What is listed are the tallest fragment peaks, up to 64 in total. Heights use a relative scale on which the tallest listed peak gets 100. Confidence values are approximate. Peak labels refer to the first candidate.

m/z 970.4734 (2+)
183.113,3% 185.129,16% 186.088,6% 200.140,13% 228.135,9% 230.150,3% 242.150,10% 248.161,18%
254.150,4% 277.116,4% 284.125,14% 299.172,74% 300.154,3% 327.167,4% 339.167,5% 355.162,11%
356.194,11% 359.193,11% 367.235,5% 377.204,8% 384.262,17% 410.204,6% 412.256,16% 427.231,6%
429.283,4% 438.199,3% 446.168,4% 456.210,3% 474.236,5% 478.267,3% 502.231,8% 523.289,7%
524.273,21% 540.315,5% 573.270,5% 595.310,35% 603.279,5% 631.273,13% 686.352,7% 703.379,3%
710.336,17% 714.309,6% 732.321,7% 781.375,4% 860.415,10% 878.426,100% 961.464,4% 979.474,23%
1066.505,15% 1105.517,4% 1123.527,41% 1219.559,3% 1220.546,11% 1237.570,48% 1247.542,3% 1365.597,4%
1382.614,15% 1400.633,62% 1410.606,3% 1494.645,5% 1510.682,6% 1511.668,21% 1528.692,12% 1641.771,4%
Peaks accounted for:
185.129  b2
186.088  int(AN)
200.140  int(NL-CO)
228.135  int(NL)
230.150  y2-H2O
242.150  int(LQ)
248.161  y2
284.125  int(PAD)
299.172  b3
355.162  int(PADA)
356.194  int(NLQ)
359.193  y3-H2O
377.204  y3
384.262  a4
412.256  b4
427.231  int(ANLQ)
502.231  int(PADAF)
523.289  b5-NH3
524.273  y4
540.315  b5
595.310  y5
631.273  int(PADAFE)
686.352  b6-NH3
703.379  b6
710.336  y6
781.375  y7
860.415  y8-H2O
878.426  y8
979.474  y9
1066.505  y10
1105.517  y11-H2O
1123.527  y11
1219.559  y12-H2O
1220.546  y12-NH3
1237.570  y12
1382.614  y13-H2O
1400.633  y13
1510.682  y14-H2O
1511.668  y14-NH3
1528.692  y14
1641.771  y15
Likeliest peptide: LANLQYNGSTPADAFETK, 0.99
Modifications: none | Elemental formula: C85H130N22O30 | Error: -0.0 ppm | Intensity explained: 89% | Bonds covered: 15 of 17 | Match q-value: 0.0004 | Precursor neutral mass: 1938.932 Da | Peptide ends: one end was not made by the enzyme

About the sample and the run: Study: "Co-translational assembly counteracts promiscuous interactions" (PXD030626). The sample was taken from Saccharomyces cerevisiae. The sample: material: affinity pull-down eluate. Proteins were subjected to digestion with trypsin. Acquisition instrument: Orbitrap Fusion Lumos. The peak lists were processed by MaxQuant, which moves fragments of known charge to their 1+ m/z.